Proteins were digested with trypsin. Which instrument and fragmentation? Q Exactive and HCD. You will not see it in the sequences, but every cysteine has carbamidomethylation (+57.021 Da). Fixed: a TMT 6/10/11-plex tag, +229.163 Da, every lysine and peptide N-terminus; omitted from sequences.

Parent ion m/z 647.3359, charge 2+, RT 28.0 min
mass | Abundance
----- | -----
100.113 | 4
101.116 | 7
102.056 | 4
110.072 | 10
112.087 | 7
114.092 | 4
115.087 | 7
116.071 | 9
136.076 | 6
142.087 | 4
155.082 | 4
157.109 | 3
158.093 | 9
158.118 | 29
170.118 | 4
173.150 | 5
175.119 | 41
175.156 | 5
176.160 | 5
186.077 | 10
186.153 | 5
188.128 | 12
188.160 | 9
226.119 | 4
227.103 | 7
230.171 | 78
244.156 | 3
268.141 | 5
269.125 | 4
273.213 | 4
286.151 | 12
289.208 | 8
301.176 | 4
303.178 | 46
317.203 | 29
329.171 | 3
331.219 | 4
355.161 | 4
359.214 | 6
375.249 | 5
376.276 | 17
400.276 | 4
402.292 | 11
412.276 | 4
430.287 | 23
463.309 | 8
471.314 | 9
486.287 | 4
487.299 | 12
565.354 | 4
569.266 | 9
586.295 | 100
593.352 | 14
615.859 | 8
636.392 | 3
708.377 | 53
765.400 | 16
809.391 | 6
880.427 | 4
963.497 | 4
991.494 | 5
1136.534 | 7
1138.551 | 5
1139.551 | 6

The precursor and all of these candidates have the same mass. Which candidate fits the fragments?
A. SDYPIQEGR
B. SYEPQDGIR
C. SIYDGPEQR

The answer is SIYDGPEQR, option C. Matched b and y ions by option: 2 for A, 2 for B and 9 for C.

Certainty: very high, 99%
Peak identities:
| m/z | ion |
|---|---|
| 175.119 | y1 |
| 303.178 | y2 |
| 586.295 | y5 |
| 317.203 | b1 |
| 430.287 | b2 |
| 593.352 | b3 |
| 708.377 | b4 |
| 765.400 | b5 |
| 991.494 | b7 |
| 157.109 | y1-18 |
| 158.093 | y1-17 |
| 286.151 | y2-17 |
| 569.266 | y5-17 |
| 412.276 | b2-18 |
| 289.208 | a1 |
| 402.292 | a2 |
| 565.354 | a3 |
| 963.497 | a7 |
| 155.082 | internal GP |
| 227.103 | internal PE |
| 355.161 | internal PEQ |
| 102.056 | imm(E) |
| 112.087 | imm(R-17) |
| 136.076 | imm(Y) |
| 230.171 | whole tag |